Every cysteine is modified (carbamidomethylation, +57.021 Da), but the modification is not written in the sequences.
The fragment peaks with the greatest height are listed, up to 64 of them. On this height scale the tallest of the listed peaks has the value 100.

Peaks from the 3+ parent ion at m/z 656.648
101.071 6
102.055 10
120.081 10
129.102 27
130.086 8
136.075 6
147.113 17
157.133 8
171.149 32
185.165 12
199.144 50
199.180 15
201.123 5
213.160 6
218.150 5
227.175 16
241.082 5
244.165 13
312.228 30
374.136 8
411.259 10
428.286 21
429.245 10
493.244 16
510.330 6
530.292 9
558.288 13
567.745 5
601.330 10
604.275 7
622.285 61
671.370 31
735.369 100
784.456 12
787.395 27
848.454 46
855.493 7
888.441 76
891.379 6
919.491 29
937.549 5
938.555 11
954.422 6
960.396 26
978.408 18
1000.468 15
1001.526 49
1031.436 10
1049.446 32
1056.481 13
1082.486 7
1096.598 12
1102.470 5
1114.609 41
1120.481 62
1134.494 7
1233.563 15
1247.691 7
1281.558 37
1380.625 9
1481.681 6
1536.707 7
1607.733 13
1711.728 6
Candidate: LKEM(ox)EDESAALLEM(ox)QAK (confidence 0.99)
Modifications: oxidation on M4 and oxidation on M14
Molecular formula: C81H138N20O32S2
Intensity explained: 49%
Bond coverage: 9 of 16
Order taken from the database: L1-E7, M14-Q15
Fragment assignments: [(101.07, "immonium Q"), (102.06, "immonium E"), (129.10, "y1-H2O"), (130.09, "y1-NH3"), (147.11, "y1"), (201.12, "y2-NH3"), (218.15, "y2"), (429.25, "y4-CH4SO"), (493.24, "y4"), (558.29, "y5-CH4SO"), (604.28, "y5-H2O"), (622.29, "y5"), (671.37, "y6-CH4SO"), (735.37, "y6"), (784.46, "y7-CH4SO"), (848.45, "y7"), (855.49, "y8-CH4SO"), (891.38, "b7"), (919.49, "y8"), (960.40, "b8-H2O"), (978.41, "b8"), (1031.44, "b9-H2O"), (1049.45, "b9"), (1056.48, "b10-CH4SO"), (1102.47, "b10-H2O"), (1120.48, "b10"), (1233.56, "b11")]

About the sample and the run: Derived from Nicotiana benthamiana. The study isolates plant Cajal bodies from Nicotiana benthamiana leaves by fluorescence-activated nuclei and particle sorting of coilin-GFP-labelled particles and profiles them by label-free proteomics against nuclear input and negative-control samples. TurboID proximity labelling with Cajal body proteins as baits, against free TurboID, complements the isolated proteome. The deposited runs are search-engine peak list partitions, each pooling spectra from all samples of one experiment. Protease for the digest: trypsin. Charge deconvolution was applied to those fragments whose charge was readable.